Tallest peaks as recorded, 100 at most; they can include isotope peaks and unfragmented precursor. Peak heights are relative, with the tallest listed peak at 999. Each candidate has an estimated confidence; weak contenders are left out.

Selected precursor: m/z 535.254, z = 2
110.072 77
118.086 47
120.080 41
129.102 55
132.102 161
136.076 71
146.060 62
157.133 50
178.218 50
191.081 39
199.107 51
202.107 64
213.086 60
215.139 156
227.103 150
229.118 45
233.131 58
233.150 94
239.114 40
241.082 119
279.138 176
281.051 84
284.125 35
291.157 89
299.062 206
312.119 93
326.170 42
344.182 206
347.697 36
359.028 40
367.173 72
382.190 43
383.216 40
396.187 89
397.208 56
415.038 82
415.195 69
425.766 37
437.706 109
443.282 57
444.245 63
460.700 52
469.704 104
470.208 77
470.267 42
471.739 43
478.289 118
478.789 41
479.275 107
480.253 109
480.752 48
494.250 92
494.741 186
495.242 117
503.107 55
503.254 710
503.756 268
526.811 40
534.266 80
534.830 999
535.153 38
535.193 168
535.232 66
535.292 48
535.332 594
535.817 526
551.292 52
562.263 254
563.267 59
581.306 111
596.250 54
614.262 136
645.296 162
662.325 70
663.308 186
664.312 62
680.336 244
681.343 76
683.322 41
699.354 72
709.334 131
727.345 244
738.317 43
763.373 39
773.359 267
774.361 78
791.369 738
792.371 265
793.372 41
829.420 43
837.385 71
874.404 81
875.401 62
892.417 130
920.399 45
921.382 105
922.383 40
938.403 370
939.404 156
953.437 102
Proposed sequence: (-17.03)-QEALHTQM(+15.99)L (0.99)
Molecular formula: C45H72N12O16S
Explained intensity: 45%
Bond coverage: 7 of 8
Neutral mass: 1068.493 Da
Order not fixed by the main ion series: Q1-E2
Assigned peaks: 132.102 = y(1), 279.138 = y(2), 645.296 = y(5), 829.420 = y(7), 241.082 = b(2), 312.119 = b(3), 562.263 = b(5), 663.308 = b(6), 791.369 = b(7), 396.187 = b(7) 2+, 938.403 = b(8), 469.704 = b(8) 2+, 215.139 = y(2)-CH4SO, 444.245 = y(4)-CH4SO, 581.306 = y(5)-CH4SO, 773.359 = b(7)-H2O, 874.404 = b(8)-CH4SO, 920.399 = b(8)-H2O, 921.382 = b(8)-NH3, 460.700 = b(8)-H2O 2+, 213.086 = a(2), 284.125 = a(3), 534.266 = a(5), 763.373 = a(7), 503.254 = precursor-CH4SO 2+, 367.173 = int(HTQ), 480.253 = int(LHTQ), 110.072 = Imm-H, 470.208 = b(8) 2+ isotope, 503.756 = precursor-CH4SO 2+ isotope, 563.267 = b(5) isotope, 664.312 = b(6) isotope, 774.361 = b(7)-H2O isotope, 792.371 = b(7) isotope, 793.372 = b(7) 2nd isotope, 875.401 = b(8)-CH4SO isotope, 922.383 = b(8)-NH3 isotope, 939.404 = b(8) isotope

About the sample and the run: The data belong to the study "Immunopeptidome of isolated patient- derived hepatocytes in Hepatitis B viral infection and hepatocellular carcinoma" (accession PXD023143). The sample material stems from Homo sapiens. Conditions of this sample: extract: HLA-I bound peptides (immunoprecipitation). Undigested sample; no protease applied. The spectra come from Orbitrap Fusion Lumos, and fragmentation was by HCD.